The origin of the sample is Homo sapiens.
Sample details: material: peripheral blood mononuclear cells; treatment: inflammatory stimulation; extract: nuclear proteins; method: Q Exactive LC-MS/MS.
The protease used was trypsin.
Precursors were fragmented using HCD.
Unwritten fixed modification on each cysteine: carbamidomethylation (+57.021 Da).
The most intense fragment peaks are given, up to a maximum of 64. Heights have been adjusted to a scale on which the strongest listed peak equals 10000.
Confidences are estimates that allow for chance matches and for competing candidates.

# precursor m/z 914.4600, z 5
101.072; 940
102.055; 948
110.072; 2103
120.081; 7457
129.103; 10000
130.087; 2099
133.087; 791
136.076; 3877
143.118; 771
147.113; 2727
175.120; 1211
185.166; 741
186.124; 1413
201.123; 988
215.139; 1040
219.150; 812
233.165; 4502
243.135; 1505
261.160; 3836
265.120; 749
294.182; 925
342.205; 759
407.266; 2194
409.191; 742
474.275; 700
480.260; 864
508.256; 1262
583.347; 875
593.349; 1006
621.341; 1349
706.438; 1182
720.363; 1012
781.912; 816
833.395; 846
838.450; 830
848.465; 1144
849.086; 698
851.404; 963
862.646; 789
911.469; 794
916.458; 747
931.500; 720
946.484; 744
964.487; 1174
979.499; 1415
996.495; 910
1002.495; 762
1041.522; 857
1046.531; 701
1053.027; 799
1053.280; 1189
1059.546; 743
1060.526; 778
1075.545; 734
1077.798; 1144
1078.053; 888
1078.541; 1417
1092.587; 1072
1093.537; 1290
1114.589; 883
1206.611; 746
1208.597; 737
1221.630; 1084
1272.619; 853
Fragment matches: immonium Q at 101.072, immonium E at 102.055, immonium H at 110.072, immonium F at 120.081, y1-H2O at 129.103, y1-NH3 at 130.087, immonium Y at 136.076, y1 at 147.113, int(GK) at 186.124, int(IE-CO) at 215.139, a2 at 233.165, int(IE) at 243.135, b2 at 261.160, int(IEV) at 342.205, b5 at 474.275, b9++ at 480.260, y14++ at 781.912, y15++ at 838.450, y8 at 848.465, b16++ at 931.500, y9 at 979.499, b25+++ at 1002.495, y10-NH3 at 1075.545, b27+++ at 1078.541, y10 at 1092.587, b20++ at 1208.597, y11 at 1221.630, b21++ at 1272.619
Match: IFVGGIKEDTEEHHLRDYFEQYGKIEVIEIMTDRGSGKK with an M+1 precursor
Estimated confidence: 0.60
Other possibilities: IFVGGIKEDTEEHHLRDYFEQ(deam)YGKIEVIEIMTDRGSGKK, 0.30